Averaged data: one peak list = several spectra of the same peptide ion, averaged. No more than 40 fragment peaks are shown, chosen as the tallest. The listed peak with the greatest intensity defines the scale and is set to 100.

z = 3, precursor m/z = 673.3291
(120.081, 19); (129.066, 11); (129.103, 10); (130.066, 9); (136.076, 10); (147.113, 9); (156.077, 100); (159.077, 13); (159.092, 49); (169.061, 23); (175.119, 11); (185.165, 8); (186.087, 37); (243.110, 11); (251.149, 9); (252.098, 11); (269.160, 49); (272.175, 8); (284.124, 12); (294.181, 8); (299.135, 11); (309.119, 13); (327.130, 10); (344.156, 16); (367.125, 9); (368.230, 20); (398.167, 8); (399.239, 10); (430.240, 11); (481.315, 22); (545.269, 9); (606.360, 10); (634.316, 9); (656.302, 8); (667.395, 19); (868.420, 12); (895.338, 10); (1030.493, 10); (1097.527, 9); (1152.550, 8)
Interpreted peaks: y1 156.077; internal GT 159.077; imm(W) 159.092; b2-NH3 169.061; b2 186.087; b3 243.110; y2-H2O 251.149; y2 269.160; internal PGE 284.124; b4-NH3 327.130; b4 344.156; y3 368.230; internal PGEN 398.167; internal WLV 399.239; y4 481.315; y5 667.395
ID: GQGTPGENGGPNGDLWLVIH
Confidence: strong, 90%
Modified residues: none | Chemical formula: C88H132N26O29 | Intensity explained: 62% | Protein match: Curved DNA-binding protein (cbpA, P36659) | Position in protein: 178-197 | Organism: Escherichia coli | Residues whose order the peaks leave open: G1-Q2, P5-L15

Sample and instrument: The sample originates from Escherichia coli. Fragmented using HCD.